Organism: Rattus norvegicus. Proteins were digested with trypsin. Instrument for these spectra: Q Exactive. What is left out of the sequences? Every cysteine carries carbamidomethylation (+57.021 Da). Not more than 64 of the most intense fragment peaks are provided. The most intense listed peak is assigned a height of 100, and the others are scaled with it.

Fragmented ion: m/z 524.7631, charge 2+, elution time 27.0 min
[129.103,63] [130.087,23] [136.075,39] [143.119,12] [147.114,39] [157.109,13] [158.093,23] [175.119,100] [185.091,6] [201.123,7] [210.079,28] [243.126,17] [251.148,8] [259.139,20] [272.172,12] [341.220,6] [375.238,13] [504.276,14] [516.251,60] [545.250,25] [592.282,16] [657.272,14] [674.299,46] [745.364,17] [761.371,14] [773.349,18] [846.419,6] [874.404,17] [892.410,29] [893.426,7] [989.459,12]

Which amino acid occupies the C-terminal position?
It is arginine (R).

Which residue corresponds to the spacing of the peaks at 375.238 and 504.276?
The gap equals 129.038 and corresponds to glutamate (E), which has a residue mass of 129.043.

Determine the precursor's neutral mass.
(m/z − 1.00728) × 2 = 1047.512 Da.

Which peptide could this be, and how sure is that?
RMQEEVTR
P(correct): 0.99

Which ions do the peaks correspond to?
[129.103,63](?) [130.087,23](?) [136.075,39](?) [143.119,12](?) [147.114,39](?) [157.109,13](y1-H2O) [158.093,23](y1-NH3) [175.119,100](y1) [185.091,6](?) [201.123,7](int VT) [210.079,28](?) [243.126,17](?) [251.148,8](?) [259.139,20](y2-NH3) [272.172,12](?) [341.220,6](?) [375.238,13](y3) [504.276,14](y4) [516.251,60](p-NH3 2+) [545.250,25](b4) [592.282,16](?) [657.272,14](b5-NH3) [674.299,46](b5) [745.364,17](a6) [761.371,14](y6) [773.349,18](b6) [846.419,6](?) [874.404,17](b7) [892.410,29](y7) [893.426,7](?) [989.459,12](?)

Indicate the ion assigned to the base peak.
m/z 175.119 is assigned as y1, that is, the last residue (R), charge 1+.